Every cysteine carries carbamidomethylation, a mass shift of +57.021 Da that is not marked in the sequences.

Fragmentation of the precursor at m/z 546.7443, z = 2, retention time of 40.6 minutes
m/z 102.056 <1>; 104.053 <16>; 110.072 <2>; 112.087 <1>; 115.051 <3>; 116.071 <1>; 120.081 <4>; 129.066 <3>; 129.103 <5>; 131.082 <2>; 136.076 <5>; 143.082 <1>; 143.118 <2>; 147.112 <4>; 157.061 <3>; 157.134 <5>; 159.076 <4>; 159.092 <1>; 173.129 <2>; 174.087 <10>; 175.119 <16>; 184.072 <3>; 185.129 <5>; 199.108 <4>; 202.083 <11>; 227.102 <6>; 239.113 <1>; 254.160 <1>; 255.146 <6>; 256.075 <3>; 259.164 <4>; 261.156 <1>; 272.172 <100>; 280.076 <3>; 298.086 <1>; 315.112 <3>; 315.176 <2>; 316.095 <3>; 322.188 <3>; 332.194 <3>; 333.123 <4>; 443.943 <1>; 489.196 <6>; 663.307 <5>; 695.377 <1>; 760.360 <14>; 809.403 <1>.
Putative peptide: NSMPEFDPR (confidence 99%)
Chemical formula: C46H69N13O16S | Explained intensity: 75% | Backbone bonds with an ion: 5 of 8 | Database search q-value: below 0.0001 | Neutral mass: 1091.474 Da | Stretches of unproven order: N1-S2, E5-D7
Explained peaks: 102.056 [Imm-E], 104.053 [Imm-M], 112.087 [Imm-R-17], 120.081 [Imm-F], 174.087 [a2], 175.119 [y1], 184.072 [b2-18], 199.108 [int PE-28], 202.083 [b2], 227.102 [int PE], 254.160 [y2-18], 255.146 [y2-17], 272.172 [y2], 315.112 [b3-18], 316.095 [b3-17], 333.123 [b3], 489.196 [int PEFD], 663.307 [y5], 760.360 [y6]

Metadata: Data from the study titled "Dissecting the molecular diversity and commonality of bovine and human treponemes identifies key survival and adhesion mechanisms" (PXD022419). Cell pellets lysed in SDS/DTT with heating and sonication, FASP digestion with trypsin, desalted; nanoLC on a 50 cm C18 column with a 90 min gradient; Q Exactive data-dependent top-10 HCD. Conditions of this sample: material: cell pellet. The peptides result from digestion with trypsin. The mass spectrometer used for acquisition was Q Exactive.